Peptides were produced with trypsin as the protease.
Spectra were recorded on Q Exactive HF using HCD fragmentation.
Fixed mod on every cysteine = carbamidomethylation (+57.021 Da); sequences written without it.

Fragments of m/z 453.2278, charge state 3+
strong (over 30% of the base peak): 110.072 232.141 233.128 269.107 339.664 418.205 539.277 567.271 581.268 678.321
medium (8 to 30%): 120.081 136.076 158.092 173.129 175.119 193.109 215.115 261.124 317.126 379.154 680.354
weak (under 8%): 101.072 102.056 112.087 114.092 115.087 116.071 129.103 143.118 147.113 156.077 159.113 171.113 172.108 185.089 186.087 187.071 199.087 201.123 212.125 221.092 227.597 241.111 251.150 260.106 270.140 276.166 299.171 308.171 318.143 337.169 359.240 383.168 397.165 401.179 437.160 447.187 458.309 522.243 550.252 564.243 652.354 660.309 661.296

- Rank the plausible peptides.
  HMQGLLPYGEGR, probability 0.99

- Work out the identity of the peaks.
  y_1 +R at 175.119; y_2 +G at 232.141; y_4 +GE at 418.205; y_5 +Y at 581.268; y_6 +P at 678.321; y_6²⁺ at 339.664; b_2 +HM at 269.107; b_3 +Q at 397.165; b_3²⁺ at 199.087; b_4²⁺ +G at 227.597; b_5 +L at 567.271; b_6 +L at 680.354; y_1-NH3 at 158.092; y_2-NH3 at 215.115; y_4-NH3 at 401.179; y_5-NH3 at 564.243; y_6-H2O at 660.309; y_6-NH3 at 661.296; b_3-H2O at 379.154; b_4-NH3 at 437.160; a_2 at 241.111; a_5 at 539.277; int(GL-CO) at 143.118; int(GL) at 171.113; int(QG) at 186.087; int(GE) at 187.071; int(YG) at 221.092; int(PY-CO) at 233.128; int(MQ) at 260.106; int(PY) at 261.124; int(QGL) at 299.171; int(MQG) at 317.126; int(PYG) at 318.143; int(PYGE) at 447.187; Q immonium at 101.072; E immonium at 102.056; H immonium at 110.072; R-NH3 immonium at 112.087; Y immonium at 136.076